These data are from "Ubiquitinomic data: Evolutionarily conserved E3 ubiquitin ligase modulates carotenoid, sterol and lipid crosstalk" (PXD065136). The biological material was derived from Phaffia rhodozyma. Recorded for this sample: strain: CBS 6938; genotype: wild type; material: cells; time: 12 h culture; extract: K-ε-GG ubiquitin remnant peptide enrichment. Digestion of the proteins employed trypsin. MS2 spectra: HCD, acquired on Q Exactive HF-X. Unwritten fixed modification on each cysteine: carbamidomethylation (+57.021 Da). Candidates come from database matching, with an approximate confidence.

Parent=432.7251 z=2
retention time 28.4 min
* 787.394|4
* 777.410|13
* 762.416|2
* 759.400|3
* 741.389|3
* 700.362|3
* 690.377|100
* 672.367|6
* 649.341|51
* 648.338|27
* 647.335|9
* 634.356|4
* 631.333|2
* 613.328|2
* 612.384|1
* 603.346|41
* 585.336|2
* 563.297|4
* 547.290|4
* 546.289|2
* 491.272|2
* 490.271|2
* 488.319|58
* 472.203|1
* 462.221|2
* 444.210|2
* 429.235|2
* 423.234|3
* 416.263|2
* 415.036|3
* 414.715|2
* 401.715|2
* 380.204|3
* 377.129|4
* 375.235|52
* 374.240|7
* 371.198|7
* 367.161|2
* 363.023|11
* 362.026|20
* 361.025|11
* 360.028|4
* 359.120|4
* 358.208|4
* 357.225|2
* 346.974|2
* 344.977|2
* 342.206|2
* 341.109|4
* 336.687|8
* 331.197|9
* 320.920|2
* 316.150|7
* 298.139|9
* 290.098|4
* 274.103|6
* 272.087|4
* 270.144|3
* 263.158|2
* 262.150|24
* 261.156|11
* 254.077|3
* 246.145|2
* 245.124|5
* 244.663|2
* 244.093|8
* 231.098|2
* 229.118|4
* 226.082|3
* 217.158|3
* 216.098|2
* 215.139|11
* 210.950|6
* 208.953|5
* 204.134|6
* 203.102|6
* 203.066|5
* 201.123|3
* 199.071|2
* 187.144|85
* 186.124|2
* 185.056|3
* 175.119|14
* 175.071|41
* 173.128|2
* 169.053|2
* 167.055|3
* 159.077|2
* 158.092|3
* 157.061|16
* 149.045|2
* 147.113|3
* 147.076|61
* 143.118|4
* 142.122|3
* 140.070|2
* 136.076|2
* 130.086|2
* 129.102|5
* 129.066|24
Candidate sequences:
#1 SSSDLLSR, 0.99
PTMs: none | Elemental formula: C34H61N11O15 | Monoisotopic mass: 863.4349 Da | Error: +0.9 ppm | Explained intensity: 55% | Bond coverage: 7 of 7 | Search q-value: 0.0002 | Source protein: Voltage-dependent ion-selective channel (A0A0F7SW09)
Marked peaks: 690.377 is y6, 147.076 is a2, 488.319 is y4, 375.235 is y3, 175.071 is b2, 603.346 is y5, 262.150 is y2, 157.061 is b2-H2O, 175.119 is y1, 777.410 is y7, 298.139 is int. SDL-H2O, 244.093 is b3-H2O, 336.687 is y6-H2O(2+), 316.150 is int. SDL, 672.367 is y6-H2O, 245.124 is y2-NH3, 203.066 is int. SD, 359.120 is b4-H2O, 290.098 is int. SSD, 272.087 is int. SSD-H2O, 377.129 is b4, 229.118 is int. DL, 358.208 is y3-NH3, 759.400 is y7-H2O, 201.123 is int. LS, 380.204 is y7-H2O(2+), 185.056 is int. SD-H2O, 158.092 is y1-NH3, 173.128 is int. LS-CO, 244.663 is y4(2+), 429.235 is int. SDLL, 357.225 is y3-H2O, 585.336 is y5-H2O, 472.203 is b5-H2O
Probably mixed in: TITGDLGGK [z=2] - 147.113 is y1, 204.134 is y2, 215.139 is b2, 261.156 is y3, 374.240 is y4, 546.289 is y6, 647.335 is y7